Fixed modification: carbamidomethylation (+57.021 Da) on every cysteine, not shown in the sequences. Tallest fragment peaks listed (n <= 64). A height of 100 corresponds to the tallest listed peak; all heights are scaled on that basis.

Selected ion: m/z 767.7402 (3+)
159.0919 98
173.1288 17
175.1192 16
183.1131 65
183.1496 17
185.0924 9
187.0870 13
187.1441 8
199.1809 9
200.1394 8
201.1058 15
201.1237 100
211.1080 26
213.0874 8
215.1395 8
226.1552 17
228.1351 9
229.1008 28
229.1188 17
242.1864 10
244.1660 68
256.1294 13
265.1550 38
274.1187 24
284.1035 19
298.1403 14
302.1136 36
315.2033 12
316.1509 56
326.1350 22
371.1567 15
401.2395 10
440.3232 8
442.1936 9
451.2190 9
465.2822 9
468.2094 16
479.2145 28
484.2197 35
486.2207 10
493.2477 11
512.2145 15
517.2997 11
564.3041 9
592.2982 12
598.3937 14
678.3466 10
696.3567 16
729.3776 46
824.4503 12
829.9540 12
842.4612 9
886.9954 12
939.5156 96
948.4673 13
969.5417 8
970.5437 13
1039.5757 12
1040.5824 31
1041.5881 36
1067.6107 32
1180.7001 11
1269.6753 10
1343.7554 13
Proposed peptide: EVDWLSDIYLKPLPDTTAPK, 99%
Mods: none
Chemical formula: C107H165N23O33
Precursor mass error: +2.1 ppm
Matched intensity: 56%
Bond coverage: 11 of 19
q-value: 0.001
Observed mass: 2300.199 Da
Stretches of unproven order: E1-V2, D3-L5, S6-I8, P14-D15, P19-K20
Peak identities: 159.0919 is immonium W, 185.0924 is int. PD-CO, 201.1237 is a2, 211.1080 is b2-H2O, 213.0874 is int. PD, 226.1552 is y2-H2O, 229.1188 is b2, 242.1864 is int. LK, 244.1660 is y2, 274.1187 is int. DW-CO, 302.1136 is int. DW, 315.2033 is y3, 316.1509 is a3, 326.1350 is b3-H2O, 479.2145 is int. SDIY, 486.2207 is int. PDTTA, 512.2145 is b4-H2O, 517.2997 is y5, 729.3776 is y7, 824.4503 is y8-H2O, 829.9540 is y15^2, 842.4612 is y8, 939.5156 is y9, 1067.6107 is y10, 1180.7001 is y11, 1343.7554 is y12

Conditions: Sample details: organism: Montipora capitata; material: coral tissue and skeletal matrix. Proteolysis: trypsin. Instrument = Q Exactive; fragmentation = HCD.